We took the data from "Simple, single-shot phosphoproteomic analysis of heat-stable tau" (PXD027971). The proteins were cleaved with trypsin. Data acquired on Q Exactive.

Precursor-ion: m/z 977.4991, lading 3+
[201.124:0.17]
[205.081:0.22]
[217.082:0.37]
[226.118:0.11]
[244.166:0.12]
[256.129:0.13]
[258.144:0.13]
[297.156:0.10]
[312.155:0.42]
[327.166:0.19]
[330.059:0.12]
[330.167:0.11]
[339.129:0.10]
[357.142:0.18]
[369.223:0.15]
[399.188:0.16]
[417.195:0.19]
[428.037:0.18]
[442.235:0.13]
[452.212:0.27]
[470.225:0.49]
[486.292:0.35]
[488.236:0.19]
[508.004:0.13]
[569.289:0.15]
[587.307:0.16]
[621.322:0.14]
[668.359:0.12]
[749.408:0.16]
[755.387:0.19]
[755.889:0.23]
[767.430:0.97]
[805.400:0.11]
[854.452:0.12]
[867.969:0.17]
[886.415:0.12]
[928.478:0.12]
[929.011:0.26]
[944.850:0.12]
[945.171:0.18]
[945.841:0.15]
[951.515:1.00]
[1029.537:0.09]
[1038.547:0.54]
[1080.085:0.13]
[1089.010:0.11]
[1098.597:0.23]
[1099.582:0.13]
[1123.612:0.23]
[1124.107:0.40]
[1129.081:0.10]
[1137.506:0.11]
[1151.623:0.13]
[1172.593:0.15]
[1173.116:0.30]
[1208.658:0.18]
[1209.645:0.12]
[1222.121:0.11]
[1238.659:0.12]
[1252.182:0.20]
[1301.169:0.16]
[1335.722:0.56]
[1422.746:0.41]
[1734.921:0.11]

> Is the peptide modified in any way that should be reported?
Yes. Reportable: phosphorylation on S12.

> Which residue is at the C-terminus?
Lysine [K].

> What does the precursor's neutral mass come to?
Taking the proton mass 1.00728 off the m/z and then multiplying by 3 gives 2929.475 Da.

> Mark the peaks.
m/z 951.515: y(9)
m/z 767.430: y(7)
m/z 1335.722: y(13)
m/z 1038.547: y(10)
m/z 470.225: b(5)-H2O
m/z 312.155: b(3)-H2O
m/z 1422.746: y(14)
m/z 1124.107: y(23)-H3PO4^2 isotope
m/z 217.082: b(2)
m/z 486.292: y(4)
m/z 1098.597: b(12)-H3PO4
m/z 1123.612: y(23)-H3PO4^2
m/z 1252.182: y(26)-H3PO4^2
m/z 417.195: b(4)
m/z 488.236: b(5)
m/z 1208.658: y(25)-H3PO4^2
m/z 867.969: y(17)^2
m/z 201.124: int(IS)
m/z 399.188: b(4)-H2O
m/z 1301.169: y(26)^2
m/z 749.408: y(7)-H2O
m/z 587.307: b(6)
m/z 1172.593: y(23)^2
m/z 569.289: b(6)-H2O
m/z 621.322: int(PPSPLE)
m/z 258.144: y(2)-H2O
m/z 1080.085: y(22)-H3PO4^2
m/z 1151.623: y(11)
m/z 944.850: p-H3PO4^3
m/z 668.359: y(13)^2
m/z 854.452: y(8)
m/z 1238.659: y(12)
m/z 1734.921: y(17)
m/z 330.167: b(3)
m/z 1222.121: y(24)^2
m/z 1129.081: y(22)^2

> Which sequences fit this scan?
DTISAVSGGKLS(+79.97)PSKSPSLSPSPPSPLEK (prob. 99%)

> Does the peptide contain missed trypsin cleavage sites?
n = 2; after K10 and K15.

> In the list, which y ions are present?
y4, y7, y8, y9, y10, y11, y12, y13, y14, y17, y22, y23, y24 and y26.

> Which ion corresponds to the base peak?
Peak at m/z 951.515, assigned y(9): the last 9 residues (PSPPSPLEK), charge 1+.